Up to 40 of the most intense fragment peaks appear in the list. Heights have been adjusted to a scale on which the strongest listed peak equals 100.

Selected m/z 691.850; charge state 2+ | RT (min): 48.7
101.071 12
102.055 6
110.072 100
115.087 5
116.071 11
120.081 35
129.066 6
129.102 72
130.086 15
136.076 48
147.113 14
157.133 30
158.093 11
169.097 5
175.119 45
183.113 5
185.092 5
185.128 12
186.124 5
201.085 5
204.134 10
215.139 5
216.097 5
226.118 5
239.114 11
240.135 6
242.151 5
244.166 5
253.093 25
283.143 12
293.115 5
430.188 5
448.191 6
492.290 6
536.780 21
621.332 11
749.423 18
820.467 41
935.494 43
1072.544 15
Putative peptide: FYHDAKEIFGR (prob. 99%)
PTMs: none
Formula: C65H91N17O17
Calculated mass: 1381.6779 Da
Intensity explained: 63%
Bonds covered: 7 of 10
From protein: Spectrin beta chain, non-erythrocytic 1 (SPTBN1, Q01082)
Observed mass: 1381.685 Da
Residues whose order the peaks leave open: F1-Y2, I8-G10
Fragment annotation:
102.055,immonium E
110.072,immonium H
120.081,immonium F
136.076,immonium Y
158.093,y1-NH3
175.119,y1
253.093,int. HD
283.143,a2
430.188,b3-H2O
448.191,b3
492.290,y4
536.780,y9++
621.332,y5
749.423,y6
820.467,y7
935.494,y8
1072.544,y9

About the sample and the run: The sample comes from Homo sapiens. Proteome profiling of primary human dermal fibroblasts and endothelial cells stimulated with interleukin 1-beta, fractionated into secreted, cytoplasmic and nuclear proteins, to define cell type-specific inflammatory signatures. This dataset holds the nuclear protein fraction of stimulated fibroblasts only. Sample conditions: material: fibroblast cells; treatment: interleukin 1-beta; extract: nuclear protein fraction; method: data-dependent LC-MS/MS, Q Exactive, label-free. Enzymatic digestion was performed using trypsin. The spectra were recorded with HCD fragmentation.